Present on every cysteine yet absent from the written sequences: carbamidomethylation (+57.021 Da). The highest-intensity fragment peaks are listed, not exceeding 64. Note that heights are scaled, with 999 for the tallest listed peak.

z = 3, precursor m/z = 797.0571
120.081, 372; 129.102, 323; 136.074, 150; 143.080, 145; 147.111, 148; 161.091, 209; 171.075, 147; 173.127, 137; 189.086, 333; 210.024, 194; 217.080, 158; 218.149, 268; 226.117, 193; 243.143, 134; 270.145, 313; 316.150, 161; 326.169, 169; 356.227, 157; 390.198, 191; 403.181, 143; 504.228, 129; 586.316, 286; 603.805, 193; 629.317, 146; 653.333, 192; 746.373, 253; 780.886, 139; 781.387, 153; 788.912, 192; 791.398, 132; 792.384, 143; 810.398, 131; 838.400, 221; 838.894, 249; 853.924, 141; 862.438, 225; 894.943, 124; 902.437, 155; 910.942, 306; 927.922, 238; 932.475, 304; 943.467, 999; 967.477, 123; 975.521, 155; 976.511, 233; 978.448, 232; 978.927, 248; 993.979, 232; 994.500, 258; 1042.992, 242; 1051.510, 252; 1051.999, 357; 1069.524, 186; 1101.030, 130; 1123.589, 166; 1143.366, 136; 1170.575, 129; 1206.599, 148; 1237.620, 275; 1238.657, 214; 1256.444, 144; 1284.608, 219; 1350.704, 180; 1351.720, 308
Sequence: STVDTPIDYLNTHGTSTPVGDAK - 99%
Modified residues: none
Elemental formula: C102H161N27O39
Monoisotopic mass: 2388.1445 Da
Precursor mass error: +2.1 ppm
Matched intensity: 50%
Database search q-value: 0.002
Order not shown by the fragments: S1-T2, Y9-L10, G14-T17, P18-V19, G20-D21
Annotated peaks: [(147.111, "y1"), (218.149, "y2"), (390.198, "y4"), (586.316, "y6"), (932.475, "y10"), (1069.524, "y11"), (1170.575, "y12"), (1284.608, "y13"), (780.886, "y15 2+"), (838.400, "y16 2+"), (894.943, "y17 2+"), (943.467, "y18 2+"), (993.979, "y19 2+"), (1051.510, "y20 2+"), (1101.030, "y21 2+"), (189.086, "b2"), (403.181, "b4"), (504.228, "b5"), (902.437, "b17 2+"), (129.102, "y1-H2O"), (316.150, "y3-NH3"), (1042.992, "y20-NH3 2+"), (171.075, "b2-H2O"), (270.145, "b3-H2O"), (161.091, "a2"), (217.080, "int DT"), (326.169, "int PID"), (136.074, "immonium Y"), (781.387, "y15 2+ iso1"), (838.894, "y16 2+ iso1")]

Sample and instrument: The digestion used trypsin. Run on LTQ Orbitrap Elite, fragmented with HCD.